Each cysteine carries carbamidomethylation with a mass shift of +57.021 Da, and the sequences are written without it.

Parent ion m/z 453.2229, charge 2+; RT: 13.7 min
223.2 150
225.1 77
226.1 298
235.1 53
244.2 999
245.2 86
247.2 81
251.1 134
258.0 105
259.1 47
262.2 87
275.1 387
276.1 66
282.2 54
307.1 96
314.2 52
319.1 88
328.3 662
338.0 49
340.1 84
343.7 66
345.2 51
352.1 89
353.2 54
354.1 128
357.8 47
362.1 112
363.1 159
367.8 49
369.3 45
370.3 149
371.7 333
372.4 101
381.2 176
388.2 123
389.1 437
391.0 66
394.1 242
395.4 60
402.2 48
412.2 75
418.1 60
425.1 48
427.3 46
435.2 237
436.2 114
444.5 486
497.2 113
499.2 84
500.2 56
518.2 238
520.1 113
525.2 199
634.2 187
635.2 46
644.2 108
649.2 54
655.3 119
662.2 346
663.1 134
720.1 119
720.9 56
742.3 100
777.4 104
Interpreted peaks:
mz,ion
244.2,y2 +PK
381.2,y3 +H
518.2,y4 +H
655.3,y5 +H
328.3,y5²⁺
742.3,y6 +S
371.7,y6²⁺
251.1,b2 +YS
388.2,b3 +H
525.2,b4 +H
662.2,b5 +H
226.1,y2-H2O
644.2,b5-H2O
223.2,a2
497.2,a4
444.5,precursor-H2O²⁺
663.1,b5+i
Suggested sequence: YSHHHPK (firm, 98%)
Formula: C41H56N14O10; Calculated mass: 904.4304 Da; Error: +1.0 ppm; Bond coverage: 5 of 6; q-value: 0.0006; Protein match: Putative amidohydrolase YhaA (yhaA, O07598); Taxon: Bacillus subtilis; Observed mass: 904.431 Da; Order not shown by the fragments: P6-K7

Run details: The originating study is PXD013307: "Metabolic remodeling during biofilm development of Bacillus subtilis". Taxon: Bacillus subtilis subsp. subtilis NCIB 3610 = ATCC 6051 = DSM 10. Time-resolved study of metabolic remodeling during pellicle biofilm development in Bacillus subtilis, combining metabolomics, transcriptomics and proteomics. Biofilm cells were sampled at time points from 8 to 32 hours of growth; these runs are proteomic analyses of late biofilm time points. The sample: strain: NCIB 3610; material: pellicle biofilm cells; time: 28 h. Proteolysis: trypsin. The method of fragmentation was HCD. Low-resolution MS/MS; allow 0.5 m/z on fragment masses.